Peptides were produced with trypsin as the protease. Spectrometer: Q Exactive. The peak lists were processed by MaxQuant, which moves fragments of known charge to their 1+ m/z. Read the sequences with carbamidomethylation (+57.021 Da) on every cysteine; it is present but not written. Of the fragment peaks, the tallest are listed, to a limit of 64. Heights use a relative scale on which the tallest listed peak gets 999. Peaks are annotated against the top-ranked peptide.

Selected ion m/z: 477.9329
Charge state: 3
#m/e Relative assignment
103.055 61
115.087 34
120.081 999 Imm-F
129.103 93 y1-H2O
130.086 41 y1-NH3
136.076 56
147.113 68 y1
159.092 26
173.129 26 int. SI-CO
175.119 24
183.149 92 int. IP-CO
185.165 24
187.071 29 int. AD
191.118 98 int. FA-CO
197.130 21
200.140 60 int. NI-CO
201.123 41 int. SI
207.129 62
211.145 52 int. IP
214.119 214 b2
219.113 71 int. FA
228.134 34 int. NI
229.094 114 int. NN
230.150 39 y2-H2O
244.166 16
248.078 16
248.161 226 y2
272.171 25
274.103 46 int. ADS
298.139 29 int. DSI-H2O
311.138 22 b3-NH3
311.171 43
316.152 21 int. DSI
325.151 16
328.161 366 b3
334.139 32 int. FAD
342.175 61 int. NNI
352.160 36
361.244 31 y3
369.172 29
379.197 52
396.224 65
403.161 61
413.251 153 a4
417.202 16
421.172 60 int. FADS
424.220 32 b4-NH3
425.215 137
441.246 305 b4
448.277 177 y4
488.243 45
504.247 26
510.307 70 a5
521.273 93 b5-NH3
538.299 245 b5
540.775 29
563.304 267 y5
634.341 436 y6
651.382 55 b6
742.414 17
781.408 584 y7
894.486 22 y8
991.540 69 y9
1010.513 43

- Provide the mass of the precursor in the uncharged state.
  The value is 1430.777 Da, the product of (m/z − 1.00728) and 3.

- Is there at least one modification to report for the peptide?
  Modifications to report: none.

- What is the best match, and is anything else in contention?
  VNNIPIFADSITK [near certain, 99%]

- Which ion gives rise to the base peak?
  m/z 120.081 is assigned as Imm-F, that is, the immonium ion of phenylalanine.